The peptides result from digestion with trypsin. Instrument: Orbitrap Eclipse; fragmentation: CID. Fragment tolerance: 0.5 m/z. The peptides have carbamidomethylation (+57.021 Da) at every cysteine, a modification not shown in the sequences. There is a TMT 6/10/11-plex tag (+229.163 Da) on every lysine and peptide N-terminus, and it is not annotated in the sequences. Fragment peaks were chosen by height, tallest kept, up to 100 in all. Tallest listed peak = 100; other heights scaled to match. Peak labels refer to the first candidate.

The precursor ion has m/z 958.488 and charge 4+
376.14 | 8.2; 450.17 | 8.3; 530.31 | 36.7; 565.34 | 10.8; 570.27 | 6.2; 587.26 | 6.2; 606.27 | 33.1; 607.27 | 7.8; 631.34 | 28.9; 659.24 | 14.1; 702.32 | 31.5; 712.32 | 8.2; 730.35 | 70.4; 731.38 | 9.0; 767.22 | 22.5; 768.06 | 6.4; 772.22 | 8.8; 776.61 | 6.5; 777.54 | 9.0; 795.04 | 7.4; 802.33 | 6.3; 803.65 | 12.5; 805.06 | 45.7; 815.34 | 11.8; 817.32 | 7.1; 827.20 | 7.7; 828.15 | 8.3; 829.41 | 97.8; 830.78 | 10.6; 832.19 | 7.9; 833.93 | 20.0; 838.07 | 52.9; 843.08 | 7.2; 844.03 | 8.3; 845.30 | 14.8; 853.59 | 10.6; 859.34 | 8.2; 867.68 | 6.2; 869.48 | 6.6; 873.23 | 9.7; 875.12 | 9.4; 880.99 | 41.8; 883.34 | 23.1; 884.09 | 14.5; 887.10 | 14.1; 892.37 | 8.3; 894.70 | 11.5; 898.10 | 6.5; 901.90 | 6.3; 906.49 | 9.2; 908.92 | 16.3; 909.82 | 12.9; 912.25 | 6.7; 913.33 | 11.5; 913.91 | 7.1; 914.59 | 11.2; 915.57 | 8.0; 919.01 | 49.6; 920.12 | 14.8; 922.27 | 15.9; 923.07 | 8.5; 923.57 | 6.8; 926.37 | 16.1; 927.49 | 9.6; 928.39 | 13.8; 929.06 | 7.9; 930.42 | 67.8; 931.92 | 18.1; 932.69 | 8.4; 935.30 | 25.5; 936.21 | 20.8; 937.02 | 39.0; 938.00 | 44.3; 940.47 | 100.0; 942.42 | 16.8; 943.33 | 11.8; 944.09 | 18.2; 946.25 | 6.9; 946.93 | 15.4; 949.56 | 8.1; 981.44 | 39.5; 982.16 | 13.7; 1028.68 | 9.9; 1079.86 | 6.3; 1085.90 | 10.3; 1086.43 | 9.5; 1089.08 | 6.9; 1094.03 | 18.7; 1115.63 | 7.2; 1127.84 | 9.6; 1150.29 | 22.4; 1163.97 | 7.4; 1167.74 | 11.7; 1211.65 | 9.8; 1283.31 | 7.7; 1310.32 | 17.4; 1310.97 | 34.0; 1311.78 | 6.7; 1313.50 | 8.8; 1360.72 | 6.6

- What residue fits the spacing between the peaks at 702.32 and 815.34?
  Subtraction gives 113.02, which matches the residue mass of leucine or isoleucine (L/I) (113.08).

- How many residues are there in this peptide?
  Peptide length = 31 residues.

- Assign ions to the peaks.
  {"y3": 450.17, "y4": 565.34, "y5": 702.32, "y6": 815.34, "y7": 928.39, "y10": 1211.65, "y10++": 606.27, "y16++": 887.10, "y17++": 935.30, "y27+++": 1028.68, "b11++": 833.93, "b14++": 981.44, "b16++": 1094.03, "b17++": 1167.74, "b21++": 1310.97, "b4-H2O": 730.35, "b4-H2O iso1": 731.38}

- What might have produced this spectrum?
  - IYLEENYERINVPVPQFGGGDPADIIHDFQR: 0.99

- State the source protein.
  Integral membrane protein 2C (Itm2c, Q91VK4), residues 122 to 152.

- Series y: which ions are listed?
  y3, y4, y5, y6, y7, y10, y16, y17 and y27.

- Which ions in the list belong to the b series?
  b11, b14, b16, b17 and b21.